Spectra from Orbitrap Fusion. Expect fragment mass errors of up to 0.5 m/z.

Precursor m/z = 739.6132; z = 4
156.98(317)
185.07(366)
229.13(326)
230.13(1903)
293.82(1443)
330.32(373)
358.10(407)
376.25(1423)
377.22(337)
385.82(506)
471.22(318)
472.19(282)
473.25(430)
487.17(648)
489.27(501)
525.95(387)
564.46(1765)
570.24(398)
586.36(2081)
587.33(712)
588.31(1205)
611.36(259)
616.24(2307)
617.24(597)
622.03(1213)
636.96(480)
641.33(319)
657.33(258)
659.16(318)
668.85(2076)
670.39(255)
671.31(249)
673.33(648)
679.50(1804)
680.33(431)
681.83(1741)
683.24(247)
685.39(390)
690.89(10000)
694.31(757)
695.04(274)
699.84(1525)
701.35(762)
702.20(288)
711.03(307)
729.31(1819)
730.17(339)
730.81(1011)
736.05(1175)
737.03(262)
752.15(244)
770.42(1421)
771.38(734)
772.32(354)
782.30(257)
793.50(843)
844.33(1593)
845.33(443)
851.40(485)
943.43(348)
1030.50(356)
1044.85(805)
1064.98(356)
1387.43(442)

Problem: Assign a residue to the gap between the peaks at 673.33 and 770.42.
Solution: Delta = 97.09; match: proline (P) (residue mass 97.05).

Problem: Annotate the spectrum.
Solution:
376.25 y(1)+ +K[TMT6plex]
489.27 y(2)+ +I
586.36 y(3)+ +P
293.82 y(3)++
673.33 y(4)+ +S
770.42 y(5)+ +P
385.82 y(5)++
564.46 y(6)++ +K[TMT6plex]
622.03 y(7)++ +D
679.50 y(8)++ +D
736.05 y(9)++ +L
793.50 y(10)++ +D
487.17 b(2)+ +[TMT6plex]-QE
616.24 b(3)+ +E
729.31 b(4)+ +I
844.33 b(5)+ +D
1064.98 y(15)-H3PO4++
636.96 b(9)-H3PO4++
1387.43 b(10)-H3PO4+
694.31 b(10)-H3PO4++
1044.85 b(14)-H3PO4++
588.31 a(3)+
701.35 a(4)+
377.22 y(1)+ M+1
587.33 y(3)+ M+1
617.24 b(3)+ M+1
730.17 b(4)+ M+1
771.38 y(5)+ M+1
845.33 b(5)+ M+1

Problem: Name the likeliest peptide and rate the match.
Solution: [TMT6plex]-QEEIDES[Phospho]DDDLDDK[TMT6plex]PSPIK[TMT6plex] (confidence 99%)

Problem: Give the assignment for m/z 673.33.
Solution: For m/z 673.33, the assignment is y(4)+: the last 4 residues (SPIK), charge 1+.

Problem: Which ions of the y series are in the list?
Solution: y1, y2, y3, y4, y5, y6, y7, y8, y9 and y10.